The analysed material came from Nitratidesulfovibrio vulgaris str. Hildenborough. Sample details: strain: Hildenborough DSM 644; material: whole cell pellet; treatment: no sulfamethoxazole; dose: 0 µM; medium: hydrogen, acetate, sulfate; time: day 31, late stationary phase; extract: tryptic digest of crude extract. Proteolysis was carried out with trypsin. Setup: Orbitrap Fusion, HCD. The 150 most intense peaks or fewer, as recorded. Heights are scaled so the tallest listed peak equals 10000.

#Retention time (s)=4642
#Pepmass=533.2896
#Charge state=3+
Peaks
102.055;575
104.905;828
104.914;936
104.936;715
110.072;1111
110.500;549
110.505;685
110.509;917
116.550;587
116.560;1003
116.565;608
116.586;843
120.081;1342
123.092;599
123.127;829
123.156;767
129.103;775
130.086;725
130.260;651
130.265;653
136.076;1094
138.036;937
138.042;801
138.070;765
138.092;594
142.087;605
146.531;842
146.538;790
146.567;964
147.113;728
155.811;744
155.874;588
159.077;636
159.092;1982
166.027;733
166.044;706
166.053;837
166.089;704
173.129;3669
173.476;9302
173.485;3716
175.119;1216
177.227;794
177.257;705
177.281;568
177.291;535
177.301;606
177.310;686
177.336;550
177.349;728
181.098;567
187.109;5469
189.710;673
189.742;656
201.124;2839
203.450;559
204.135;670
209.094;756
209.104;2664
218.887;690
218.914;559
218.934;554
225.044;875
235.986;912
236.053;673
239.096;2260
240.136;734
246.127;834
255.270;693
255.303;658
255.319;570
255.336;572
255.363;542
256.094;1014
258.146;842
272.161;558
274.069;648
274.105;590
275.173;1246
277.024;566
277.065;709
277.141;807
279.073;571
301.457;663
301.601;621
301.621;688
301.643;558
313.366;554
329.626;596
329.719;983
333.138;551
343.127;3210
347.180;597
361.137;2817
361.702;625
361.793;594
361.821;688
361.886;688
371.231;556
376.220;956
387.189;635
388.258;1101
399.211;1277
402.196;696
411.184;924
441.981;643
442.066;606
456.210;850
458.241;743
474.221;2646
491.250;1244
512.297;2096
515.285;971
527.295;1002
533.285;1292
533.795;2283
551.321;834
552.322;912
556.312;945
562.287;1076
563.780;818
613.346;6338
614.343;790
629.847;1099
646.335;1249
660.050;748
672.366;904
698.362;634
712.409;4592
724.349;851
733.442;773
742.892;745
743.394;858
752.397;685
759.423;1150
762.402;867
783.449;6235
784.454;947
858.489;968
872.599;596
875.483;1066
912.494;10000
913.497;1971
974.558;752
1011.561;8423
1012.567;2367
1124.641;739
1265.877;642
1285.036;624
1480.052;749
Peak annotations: 102.055 = Imm-E | 110.072 = Imm-H | 173.129 = a2 | 175.119 = y1 | 201.124 = b2 | 256.094 = internal DSA-H2O | 272.161 = internal SAI | 274.105 = internal DSA | 361.137 = internal SDSA | 371.231 = internal SAIV | 387.189 = internal DSAI | 399.211 = y3 | 456.210 = b5-H2O | 474.221 = b5 | 512.297 = y4 | 613.346 = y5 | 712.409 = y6 | 742.892 = y14^2 | 743.394 = y14^2 13C | 783.449 = y7 | 784.454 = y7 13C | 912.494 = y8 | 913.497 = y8 13C | 1011.561 = y9 | 1012.567 = y9 13C | 1124.641 = y10
Matches: {"ISDSAIVEAVTLSHR": "99%"}
Mods: none
Calculated monoisotopic mass: 1596.8471 Da
Error: -0.1 ppm
Explained intensity: 35%
Bonds covered: 11 of 14
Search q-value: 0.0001